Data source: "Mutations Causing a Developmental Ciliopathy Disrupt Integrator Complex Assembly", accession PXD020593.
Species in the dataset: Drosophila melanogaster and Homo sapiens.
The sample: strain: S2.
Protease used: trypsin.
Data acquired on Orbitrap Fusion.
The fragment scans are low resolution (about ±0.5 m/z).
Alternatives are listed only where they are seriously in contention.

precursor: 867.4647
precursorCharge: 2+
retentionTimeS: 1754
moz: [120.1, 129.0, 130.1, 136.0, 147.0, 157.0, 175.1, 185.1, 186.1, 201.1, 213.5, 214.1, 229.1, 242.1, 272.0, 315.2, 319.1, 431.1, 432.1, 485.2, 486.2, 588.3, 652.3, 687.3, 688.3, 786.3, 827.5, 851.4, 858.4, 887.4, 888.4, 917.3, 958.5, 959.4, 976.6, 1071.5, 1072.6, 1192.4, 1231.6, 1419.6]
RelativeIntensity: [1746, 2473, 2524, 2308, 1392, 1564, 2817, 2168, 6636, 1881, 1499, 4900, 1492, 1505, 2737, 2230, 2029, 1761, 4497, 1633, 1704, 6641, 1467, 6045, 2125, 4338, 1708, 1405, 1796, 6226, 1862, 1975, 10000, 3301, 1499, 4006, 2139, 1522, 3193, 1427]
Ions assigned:
175.1 → y1 +R
319.1 → y3 +GS
432.1 → y4 +L
588.3 → y6 +GV
687.3 → y7 +V
786.3 → y8 +V
887.4 → y9 +T
958.5 → y10 +A
1071.5 → y11 +I
1231.6 → y12 +C[Carbamidomethyl]
1419.6 → y14 +ST
214.1 → b2 +NV
315.2 → b3 +T
157.0 → y1-H2O
485.2 → b5-H2O
486.2 → b5-NH3
186.1 → a2
858.4 → prec-H2O^2
688.3 → y7 iso1
888.4 → y9 iso1
959.4 → y10 iso1
1072.6 → y11 iso1
Peptide call: NVTSTC[Carbamidomethyl]IATVVGVLGSR (almost certain)
Modifications: carbamidomethylation on C6 | Formula: C72H128N22O25S | Explained intensity: 71% | Bond coverage: 12 of 16 | Source protein: Polycomb protein Scm (Scm, Q9VHA0) | Precursor neutral mass: 1732.915 Da